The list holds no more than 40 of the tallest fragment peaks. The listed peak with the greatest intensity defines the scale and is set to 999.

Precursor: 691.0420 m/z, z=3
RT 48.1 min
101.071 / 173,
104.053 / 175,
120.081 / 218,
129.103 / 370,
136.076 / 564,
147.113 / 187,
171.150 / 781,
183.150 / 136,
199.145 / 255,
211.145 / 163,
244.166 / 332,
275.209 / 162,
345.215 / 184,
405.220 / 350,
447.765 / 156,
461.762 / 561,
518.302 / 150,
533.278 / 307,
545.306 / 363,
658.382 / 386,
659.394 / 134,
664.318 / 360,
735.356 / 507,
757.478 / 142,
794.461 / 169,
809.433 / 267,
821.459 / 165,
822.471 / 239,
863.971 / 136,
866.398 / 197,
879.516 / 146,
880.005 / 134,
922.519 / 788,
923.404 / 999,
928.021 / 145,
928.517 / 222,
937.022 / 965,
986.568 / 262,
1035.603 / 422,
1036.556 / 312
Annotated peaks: 101.071 is imm(Q); 104.053 is imm(M); 129.103 is y1-18; 136.076 is imm(Y); 147.113 is y1; 183.150 is a2; 211.145 is b2; 244.166 is y2; 345.215 is y3; 461.762 is b8^2+; 518.302 is b9^2+; 533.278 is y5; 664.318 is y6; 735.356 is y7; 794.461 is b7; 866.398 is y8; 922.519 is b8; 1035.603 is b9
Match: LPVIHYAQLLGMAMGMTPK, probability 0.99
PTMs: none; Chemical formula: C94H155N23O23S3; Precursor mass error: +10.3 ppm; Intensity explained: 45%; Cleavages seen: 11 of 18; Protein: H(2)/formate:CoB-CoM heterodisulfide,ferredoxin reductase subunit B1 (hdrB1, Q6LY38); Residues: 260-278; Organism: Methanococcus maripaludis; Order taken from the database: L1-P2, V3-A7, L10-G11, G15-M16

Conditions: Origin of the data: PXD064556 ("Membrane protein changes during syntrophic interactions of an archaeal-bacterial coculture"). The study covers Nitratidesulfovibrio vulgaris str. Hildenborough and Methanococcus maripaludis S2. Sample conditions: material: whole cells; medium: CCMA medium, anaerobic, 37 °C; time: stationary phase. Digested with trypsin. MS instrument: Orbitrap Exploris 480 | fragmentation: HCD.